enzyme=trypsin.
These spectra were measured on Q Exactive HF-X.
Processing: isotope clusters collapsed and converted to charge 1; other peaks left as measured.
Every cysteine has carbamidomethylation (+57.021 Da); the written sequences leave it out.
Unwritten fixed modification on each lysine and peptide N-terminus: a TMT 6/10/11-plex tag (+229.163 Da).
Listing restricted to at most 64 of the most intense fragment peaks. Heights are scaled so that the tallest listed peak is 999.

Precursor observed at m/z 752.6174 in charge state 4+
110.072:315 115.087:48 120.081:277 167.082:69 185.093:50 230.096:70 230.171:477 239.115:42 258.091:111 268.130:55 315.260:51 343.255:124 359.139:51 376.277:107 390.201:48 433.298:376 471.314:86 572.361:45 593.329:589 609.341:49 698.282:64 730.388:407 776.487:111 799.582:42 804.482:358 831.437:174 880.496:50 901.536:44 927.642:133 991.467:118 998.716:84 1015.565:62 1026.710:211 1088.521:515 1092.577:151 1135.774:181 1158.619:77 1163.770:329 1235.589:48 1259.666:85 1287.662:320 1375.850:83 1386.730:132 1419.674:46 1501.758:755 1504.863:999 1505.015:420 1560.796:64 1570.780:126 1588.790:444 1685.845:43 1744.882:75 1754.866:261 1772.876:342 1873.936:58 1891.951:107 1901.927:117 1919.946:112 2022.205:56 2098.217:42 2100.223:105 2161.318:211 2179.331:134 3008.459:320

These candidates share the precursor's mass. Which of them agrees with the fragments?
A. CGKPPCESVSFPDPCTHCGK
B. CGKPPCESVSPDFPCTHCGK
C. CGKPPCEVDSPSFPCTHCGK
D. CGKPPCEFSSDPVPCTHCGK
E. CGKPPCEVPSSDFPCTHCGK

C
b and y ion matches: 14 for A, 16 for B, 20 for C, 13 for D and 16 for E.

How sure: confident, 99%
Fragment ions:
y_1 376.277
y_2 433.298
y_3 593.329
y_4 730.388
y_5 831.437
y_6 991.467
y_7 1088.521
y_8 1235.589
y_10 1419.674
b_1 390.201
b_3 804.482
b_4 901.536
b_6 1158.619
b_7 1287.662
b_8 1386.730
b_9 1501.758
b_10 1588.790
b_11 1685.845
b_12 1772.876
b_13 1919.946
b_10-H2O 1570.780
b_12-H2O 1754.866
b_13-H2O 1901.927
a_3 776.487
a_7 1259.666
a_10 1560.796
a_12 1744.882
a_13 1891.951
internal SP-H2O 167.082
internal SP 185.093
internal PC-CO 230.096
internal TH 239.115
internal PC 258.091
internal PCT 359.139
internal PPCEVD 698.282
immonium H 110.072
immonium F 120.081
tag ion 230.171